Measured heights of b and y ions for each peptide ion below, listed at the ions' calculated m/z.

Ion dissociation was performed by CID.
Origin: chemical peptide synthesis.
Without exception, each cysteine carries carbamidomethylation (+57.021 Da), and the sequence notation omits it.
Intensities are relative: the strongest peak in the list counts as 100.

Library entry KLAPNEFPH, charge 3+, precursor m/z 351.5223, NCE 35
ion 127.07: 1 y2 2+
ion 156.08: 23 y1
ion 157.12: 5 b3 2+
ion 200.60: 6 y3 2+
ion 205.64: 1 b4 2+
ion 242.19: 15 b2
ion 253.13: 100 y2
ion 262.66: 33 b5 2+
ion 265.12: 6 y4 2+
ion 313.22: 60 b3
ion 322.15: 2 y5 2+
ion 327.18: 54 b6 2+
ion 370.67: 13 y6 2+
ion 400.20: 75 y3
ion 406.19: 34 y7 2+
ion 410.28: 14 b4
ion 449.25: 1 b8 2+
ion 462.73: 4 y8 2+
ion 524.32: 16 b5
ion 529.24: 33 y4
ion 643.28: 1 y5
ion 653.36: 7 b6
ion 740.34: 1 y6
ion 800.43: 1 b7
ion 811.37: 1 y7

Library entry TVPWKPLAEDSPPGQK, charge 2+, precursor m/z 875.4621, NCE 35
ion 275.17: 1 y2
ion 298.18: 1 b3
ion 332.19: 1 y3
ion 429.20: 3 y8 2+
ion 429.25: 3 y4
ion 447.27: 1 b8 2+
ion 484.26: 1 b4
ion 521.26: 1 y10 2+
ion 526.30: 8 y5
ion 569.30: 1 b10 2+
ion 569.79: 1 y11 2+
ion 612.35: 1 b5
ion 612.82: 1 b11 2+
ion 613.33: 30 y6
ion 633.84: 15 y12 2+
ion 661.34: 1 b12 2+
ion 709.40: 1 b6
ion 728.36: 5 y7
ion 738.38: 1 b14 2+
ion 802.41: 3 b15 2+
ion 822.49: 26 b7
ion 824.94: 1 y15 2+
ion 857.40: 22 y8
ion 893.52: 1 b8
ion 928.44: 4 y9
ion 1022.57: 2 b9
ion 1041.52: 2 y10
ion 1137.59: 19 b10
ion 1138.57: 100 y11
ion 1224.63: 4 b11
ion 1266.67: 7 y12
ion 1321.68: 1 b12
ion 1418.73: 1 b13
ion 1452.75: 2 y13
ion 1475.75: 1 b14
ion 1549.80: 5 y14
ion 1603.81: 1 b15
ion 1648.87: 1 y15

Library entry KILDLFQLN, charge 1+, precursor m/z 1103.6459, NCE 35
ion 355.27: 1 b3
ion 374.20: 1 y3
ion 470.30: 5 b4
ion 521.27: 1 y4
ion 583.38: 8 b5
ion 634.36: 2 y5
ion 730.45: 27 b6
ion 749.38: 1 y6
ion 858.51: 32 b7
ion 862.47: 2 y7
ion 971.59: 100 b8
ion 975.55: 2 y8

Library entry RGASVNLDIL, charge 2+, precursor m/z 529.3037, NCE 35
ion 214.13: 1 b2
ion 245.19: 5 y2
ion 285.17: 1 b3
ion 293.16: 1 b6 2+
ion 349.70: 1 b7 2+
ion 360.21: 2 y3
ion 372.20: 1 b4
ion 407.21: 11 b8 2+
ion 463.76: 100 b9 2+
ion 471.27: 3 b5
ion 473.30: 2 y4
ion 585.31: 1 b6
ion 587.34: 1 y5
ion 686.41: 1 y6
ion 698.39: 4 b7
ion 773.44: 1 y7
ion 813.42: 27 b8
ion 926.51: 10 b9

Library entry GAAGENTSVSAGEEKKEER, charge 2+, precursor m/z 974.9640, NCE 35
ion 304.16: 13 y2
ion 386.17: 2 b5
ion 433.20: 9 y3
ion 500.21: 1 b6
ion 538.27: 2 y9 2+
ion 561.30: 16 y4
ion 601.26: 4 b7
ion 688.29: 2 b8
ion 689.39: 29 y5
ion 694.82: 1 b15 2+
ion 725.36: 3 y13 2+
ion 782.38: 19 y14 2+
ion 787.36: 3 b9
ion 818.44: 24 y6
ion 846.91: 2 y15 2+
ion 874.39: 4 b10
ion 875.42: 6 y16 2+
ion 910.93: 26 y17 2+
ion 945.43: 7 b11
ion 946.45: 5 y18 2+
ion 947.48: 7 y7
ion 1002.45: 1 b12
ion 1004.50: 48 y8
ion 1075.54: 27 y9
ion 1131.49: 5 b13
ion 1162.57: 100 y10
ion 1260.53: 5 b14
ion 1261.64: 27 y11
ion 1348.67: 27 y12
ion 1388.63: 5 b15
ion 1449.72: 11 y13
ion 1516.72: 10 b16
ion 1563.76: 5 y14
ion 1645.77: 12 b17
ion 1692.80: 1 y15
ion 1749.82: 1 y16
ion 1774.81: 7 b18

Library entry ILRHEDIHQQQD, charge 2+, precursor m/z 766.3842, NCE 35
ion 227.18: 1 b2
ion 262.10: 2 y2
ion 383.28: 14 b3
ion 390.16: 3 y3
ion 439.25: 1 b7 2+
ion 442.20: 1 y7 2+
ion 507.78: 11 b8 2+
ion 518.22: 7 y4
ion 520.34: 9 b4
ion 571.81: 22 b9 2+
ion 575.25: 1 y9 2+
ion 635.84: 59 b10 2+
ion 649.38: 32 b5
ion 653.30: 18 y10 2+
ion 655.28: 54 y5
ion 699.87: 100 b11 2+
ion 709.84: 13 y11 2+
ion 877.49: 58 b7
ion 883.39: 18 y7
ion 1012.43: 6 y8
ion 1014.55: 64 b8
ion 1142.61: 41 b9
ion 1149.49: 14 y9
ion 1270.67: 9 b10
ion 1305.59: 1 y10
ion 1398.72: 1 b11

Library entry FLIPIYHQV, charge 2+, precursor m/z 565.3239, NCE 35
ion 246.14: 1 y2
ion 261.16: 46 b2
ion 330.18: 2 y5 2+
ion 374.24: 29 b3
ion 378.71: 9 y6 2+
ion 383.20: 2 y3
ion 435.25: 19 y7 2+
ion 471.30: 1 b4
ion 491.79: 1 y8 2+
ion 506.78: 1 b8 2+
ion 546.27: 2 y4
ion 584.38: 1 b5
ion 659.35: 1 y5
ion 747.44: 1 b6
ion 756.40: 100 y6
ion 869.49: 13 y7
ion 884.50: 1 b7
ion 982.57: 1 y8
ion 1012.56: 1 b8

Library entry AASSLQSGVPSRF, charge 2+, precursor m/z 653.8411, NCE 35
ion 230.11: 1 b3
ion 317.15: 1 b4
ion 322.19: 2 y2
ion 331.68: 1 y6 2+
ion 375.20: 1 y7 2+
ion 409.22: 1 y3
ion 430.23: 3 b5
ion 439.23: 1 y8 2+
ion 495.77: 1 y9 2+
ion 506.27: 100 y4
ion 539.29: 1 y10 2+
ion 558.29: 4 b6
ion 571.30: 6 b12 2+
ion 582.80: 3 y11 2+
ion 605.34: 3 y5
ion 618.32: 1 y12 2+
ion 645.32: 4 b7
ion 662.36: 8 y6
ion 702.34: 2 b8
ion 749.39: 11 y7
ion 801.41: 52 b9
ion 877.45: 10 y8
ion 898.46: 1 b10
ion 985.49: 1 b11
ion 990.54: 1 y9
ion 1077.57: 1 y10
ion 1141.60: 1 b12
ion 1164.60: 1 y11
ion 1235.64: 1 y12

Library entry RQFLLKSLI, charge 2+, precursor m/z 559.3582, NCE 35
ion 245.19: 8 y2
ion 273.16: 1 b4 2+
ion 285.17: 4 b2
ion 287.20: 1 y5 2+
ion 332.22: 4 y3
ion 343.74: 1 y6 2+
ion 393.75: 4 b6 2+
ion 417.28: 1 y7 2+
ion 432.24: 8 b3
ion 437.27: 38 b7 2+
ion 460.31: 17 y4
ion 481.31: 3 y8 2+
ion 493.81: 85 b8 2+
ion 545.32: 27 b4
ion 573.40: 4 y5
ion 658.40: 100 b5
ion 686.48: 1 y6
ion 786.50: 79 b6
ion 833.55: 1 y7
ion 873.53: 11 b7
ion 961.61: 2 y8
ion 986.61: 3 b8

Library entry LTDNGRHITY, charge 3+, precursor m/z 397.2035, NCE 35
ion 182.08: 15 y1
ion 215.14: 8 b2
ion 267.14: 1 y4 2+
ion 283.13: 7 y2
ion 329.17: 1 b6 2+
ion 330.17: 1 b3
ion 345.19: 1 y5 2+
ion 397.70: 1 b7 2+
ion 430.72: 9 y7 2+
ion 444.21: 1 b4
ion 454.24: 6 b8 2+
ion 488.24: 65 y8 2+
ion 501.23: 1 b5
ion 504.76: 43 b9 2+
ion 533.27: 1 y4
ion 538.76: 100 y9 2+
ion 657.33: 1 b6
ion 746.39: 1 y6
ion 794.39: 2 b7
ion 860.44: 1 y7
ion 907.47: 1 b8
ion 975.46: 1 y8

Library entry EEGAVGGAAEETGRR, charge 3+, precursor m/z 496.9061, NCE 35
ion 166.11: 1 y2 2+
ion 175.12: 1 y1
ion 194.62: 1 y3 2+
ion 245.15: 1 y4 2+
ion 259.09: 1 b2
ion 309.67: 1 y5 2+
ion 316.11: 1 b3
ion 331.22: 1 y2
ion 374.19: 1 y6 2+
ion 387.15: 1 b4
ion 388.24: 1 y3
ion 409.71: 2 y7 2+
ion 445.23: 2 y8 2+
ion 473.74: 11 y9 2+
ion 486.22: 1 b5
ion 489.29: 1 y4
ion 502.25: 90 y10 2+
ion 543.24: 1 b6
ion 551.78: 100 y11 2+
ion 587.30: 2 y12 2+
ion 600.26: 1 b7
ion 615.81: 17 y13 2+
ion 618.33: 1 y5
ion 657.80: 1 b14 2+
ion 671.30: 1 b8
ion 680.33: 1 y14 2+
ion 742.34: 1 b9
ion 747.37: 1 y6
ion 818.41: 1 y7
ion 889.45: 1 y8
ion 1000.42: 1 b11
ion 1102.56: 1 y11

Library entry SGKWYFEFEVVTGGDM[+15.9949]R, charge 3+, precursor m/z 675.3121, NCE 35
ion 219.09: 1 y3 2+
ion 230.12: 1 b4 2+
ion 247.61: 1 y4 2+
ion 273.16: 6 b3
ion 276.12: 2 y5 2+
ion 322.15: 6 y2
ion 326.64: 7 y6 2+
ion 376.17: 9 y7 2+
ion 385.19: 4 b6 2+
ion 437.18: 12 y3
ion 449.71: 1 b7 2+
ion 459.24: 5 b4
ion 490.23: 3 y9 2+
ion 494.20: 40 y4
ion 523.24: 5 b8 2+
ion 551.22: 96 y5
ion 563.76: 8 y10 2+
ion 587.76: 19 b9 2+
ion 622.30: 14 b5
ion 637.30: 87 b10 2+
ion 652.27: 86 y6
ion 686.83: 22 b11 2+
ion 737.36: 100 b12 2+
ion 751.34: 37 y7
ion 765.87: 19 b13 2+
ion 769.37: 10 b6
ion 783.35: 11 y13 2+
ion 794.38: 18 b14 2+
ion 851.89: 13 b15 2+
ion 898.41: 9 b7
ion 925.41: 10 b16 2+
ion 968.95: 5 y16 2+
ion 979.45: 6 y9
ion 1174.52: 10 b9
ion 1255.56: 1 y11
ion 1273.59: 5 b10
ion 1372.66: 1 b11

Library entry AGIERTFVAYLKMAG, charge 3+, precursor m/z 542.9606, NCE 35
ion 242.15: 8 b3
ion 260.15: 3 y5 2+
ion 264.15: 1 b5 2+
ion 278.12: 3 y3
ion 341.68: 22 y6 2+
ion 371.19: 10 b4
ion 377.20: 27 y7 2+
ion 388.21: 19 b7 2+
ion 406.21: 42 y4
ion 426.74: 20 y8 2+
ion 437.74: 100 b8 2+
ion 473.26: 96 b9 2+
ion 500.27: 38 y9 2+
ion 519.30: 90 y5
ion 527.29: 17 b5
ion 554.79: 18 b10 2+
ion 611.33: 35 b11 2+
ion 628.34: 6 b6
ion 628.84: 6 y11 2+
ion 675.38: 10 b12 2+
ion 682.36: 87 y6
ion 693.37: 21 y12 2+
ion 740.90: 71 b13 2+
ion 749.91: 14 y13 2+
ion 753.40: 87 y7
ion 775.41: 27 b7
ion 776.42: 68 b14 2+
ion 778.42: 9 y14 2+
ion 852.46: 18 y8
ion 874.48: 25 b8
ion 945.52: 18 b9
ion 999.53: 1 y9
ion 1100.58: 1 y10
ion 1108.58: 3 b10
ion 1221.66: 2 b11